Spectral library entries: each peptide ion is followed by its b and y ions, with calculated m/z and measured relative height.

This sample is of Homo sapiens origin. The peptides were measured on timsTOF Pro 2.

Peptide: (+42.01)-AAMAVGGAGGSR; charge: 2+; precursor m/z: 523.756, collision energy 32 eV
862.420 (int. 6) "y10"
731.379 (int. 33) "y9"
660.342 (int. 43) "y8"
600.281 (int. 3) "b7"
561.274 (int. 100) "y7"
543.260 (int. 19) "b6"
504.252 (int. 17) "y6"
486.238 (int. 20) "b5"
447.231 (int. 7) "y5"
387.170 (int. 17) "b4"
376.194 (int. 15) "y4"
319.172 (int. 17) "y3"
316.133 (int. 22) "b3"

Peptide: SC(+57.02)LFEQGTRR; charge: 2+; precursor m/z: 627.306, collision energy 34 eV
1079.494 (int. 44) "b9"
893.459 (int. 86) "y7"
746.390 (int. 39) "y6"
617.348 (int. 71) "y5"
508.222 (int. 93) "b4"
489.289 (int. 20) "y4"
248.070 (int. 100) "b2"

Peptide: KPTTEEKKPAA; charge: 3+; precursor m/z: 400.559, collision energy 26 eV
974.515 (int. 8) "y9"
873.468 (int. 38) "y8"
772.420 (int. 18) "y7"
686.336 (int. 18) "b6"
557.293 (int. 8) "b5"
536.288 (int. 10) "y10++"
514.335 (int. 29) "y5"
487.761 (int. 60) "y9++"
437.237 (int. 100) "y8++"
386.240 (int. 43) "y4"
327.203 (int. 44) "b3"
258.145 (int. 68) "y3"

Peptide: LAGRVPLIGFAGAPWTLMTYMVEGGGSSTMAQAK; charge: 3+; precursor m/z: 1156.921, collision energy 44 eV
1516.677 (int. 49) "y15"
1461.238 (int. 18) "b29++"
1353.614 (int. 57) "y14"
1238.150 (int. 42) "b23++"
1223.726 (int. 29) "b13"
1222.573 (int. 14) "y13"
1187.547 (int. 37) "y23++"
1124.094 (int. 75) "b21++"
1123.518 (int. 52) "y21++"
1123.505 (int. 43) "y12"
994.462 (int. 14) "y11"
977.043 (int. 42) "b19++"
926.519 (int. 57) "b18++"
880.419 (int. 28) "y9"
877.562 (int. 44) "b9"
823.398 (int. 30) "y8"
820.540 (int. 42) "b8"
809.366 (int. 49) "y16++"
736.366 (int. 25) "y7"
677.310 (int. 57) "y14++"
649.334 (int. 25) "y6"
548.286 (int. 100) "y5"
346.208 (int. 71) "y3"

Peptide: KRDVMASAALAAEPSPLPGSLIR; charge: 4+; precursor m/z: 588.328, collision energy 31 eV
1043.567 (int. 20) "b10"
798.414 (int. 12) "b16++"
788.408 (int. 73) "b7"
710.912 (int. 100) "y14++"
654.370 (int. 46) "y13++"
488.319 (int. 52) "y4"
470.285 (int. 93) "y9++"
430.226 (int. 77) "b8++"
288.203 (int. 16) "y2"

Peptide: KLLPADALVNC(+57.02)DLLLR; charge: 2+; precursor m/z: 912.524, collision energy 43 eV
1582.862 (int. 55) "y14"
1469.778 (int. 58) "y13"
1186.661 (int. 17) "y10"
1115.624 (int. 38) "y9"
1035.620 (int. 37) "b10"
1002.540 (int. 37) "y8"
903.472 (int. 18) "y7"
822.508 (int. 90) "b8"
638.387 (int. 95) "b6"
514.371 (int. 83) "y4"
452.323 (int. 48) "b4"
355.270 (int. 100) "b3"

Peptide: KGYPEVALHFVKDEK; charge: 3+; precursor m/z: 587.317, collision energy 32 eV
1241.668 (int. 12) "b11"
1142.599 (int. 11) "b10"
1086.594 (int. 52) "y9"
995.531 (int. 40) "b9"
902.473 (int. 43) "y7"
858.472 (int. 55) "b8"
816.425 (int. 12) "y14++"
807.420 (int. 45) "b14++"
765.414 (int. 58) "y6"
745.388 (int. 27) "b7"
742.898 (int. 100) "b13++"
706.383 (int. 64) "y12++"
621.338 (int. 11) "b11++"
618.346 (int. 56) "y5"
593.335 (int. 27) "y10++"
575.282 (int. 27) "b5"
571.803 (int. 61) "b10++"
543.801 (int. 57) "y9++"
519.277 (int. 87) "y4"
451.740 (int. 25) "y7++"
391.182 (int. 11) "y3"
276.155 (int. 11) "y2"

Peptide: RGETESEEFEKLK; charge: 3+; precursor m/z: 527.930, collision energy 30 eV
1322.586 (int. 100) "b11"
1194.491 (int. 35) "b10"
1065.448 (int. 34) "b9"
922.488 (int. 77) "y7"
918.380 (int. 63) "b8"
793.445 (int. 13) "y6"
789.337 (int. 93) "b7"
664.403 (int. 73) "y5"
660.295 (int. 100) "b6"
573.263 (int. 98) "b5"
517.334 (int. 99) "y4"
444.220 (int. 48) "b4"
395.172 (int. 57) "b7++"
388.292 (int. 67) "y3"
343.172 (int. 41) "b3"
332.705 (int. 75) "y5++"
330.651 (int. 48) "b6++"

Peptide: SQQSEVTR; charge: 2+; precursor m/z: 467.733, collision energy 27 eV
719.368 (int. 65) "y6"
591.310 (int. 100) "y5"
504.278 (int. 61) "y4"
375.235 (int. 24) "y3"
344.156 (int. 15) "b3"
276.167 (int. 56) "y2"

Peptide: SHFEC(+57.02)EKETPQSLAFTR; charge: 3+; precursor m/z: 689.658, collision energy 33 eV
1406.727 (int. 20) "y12"
1277.685 (int. 27) "y11"
1149.590 (int. 23) "y10"
1148.468 (int. 23) "b9"
1047.420 (int. 17) "b8"
1020.547 (int. 39) "y9"
990.468 (int. 15) "y16++"
921.938 (int. 60) "y15++"
919.500 (int. 14) "y8"
918.377 (int. 15) "b7"
896.404 (int. 12) "b15++"
848.404 (int. 58) "y14++"
822.447 (int. 12) "y7"
790.282 (int. 22) "b6"
787.351 (int. 24) "b13++"
783.883 (int. 12) "y13++"
730.809 (int. 14) "b12++"
694.388 (int. 61) "y6"
687.293 (int. 12) "b11++"
661.240 (int. 23) "b5"
639.346 (int. 27) "y11++"
623.264 (int. 23) "b10++"
607.356 (int. 59) "y5"
575.299 (int. 35) "y10++"
574.737 (int. 24) "b9++"
524.214 (int. 26) "b8++"
510.777 (int. 7) "y9++"
501.209 (int. 45) "b4"
494.272 (int. 72) "y4"
460.253 (int. 100) "y8++"
423.235 (int. 6) "y3"
372.167 (int. 25) "b3"
225.098 (int. 22) "b2"

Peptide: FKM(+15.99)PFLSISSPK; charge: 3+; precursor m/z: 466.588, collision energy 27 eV
731.430 (int. 87) "y7"
667.327 (int. 55) "b5"
618.346 (int. 72) "y6"
520.259 (int. 97) "b4"
418.230 (int. 49) "y4"
390.709 (int. 100) "b6++"
331.198 (int. 36) "y3"
244.166 (int. 70) "y2"

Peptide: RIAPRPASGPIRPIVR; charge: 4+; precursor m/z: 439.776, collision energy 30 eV
1162.705 (int. 3) "y11"
1065.653 (int. 3) "y10"
850.562 (int. 12) "y7"
791.489 (int. 20) "b15++"
640.425 (int. 4) "y5"
636.886 (int. 19) "b12++"
581.856 (int. 34) "y11++"
558.835 (int. 14) "b11++"
533.330 (int. 57) "y10++"
502.293 (int. 23) "b10++"
497.811 (int. 30) "y9++"
484.324 (int. 68) "y4"
454.295 (int. 43) "y8++"
453.767 (int. 100) "b9++"
438.282 (int. 35) "b4"
425.785 (int. 27) "y7++"
425.256 (int. 27) "b8++"
387.271 (int. 19) "y3"
381.740 (int. 37) "b7++"
377.258 (int. 8) "y6++"
341.230 (int. 61) "b3"
297.695 (int. 20) "b5++"
274.187 (int. 15) "y2"
270.192 (int. 20) "b2"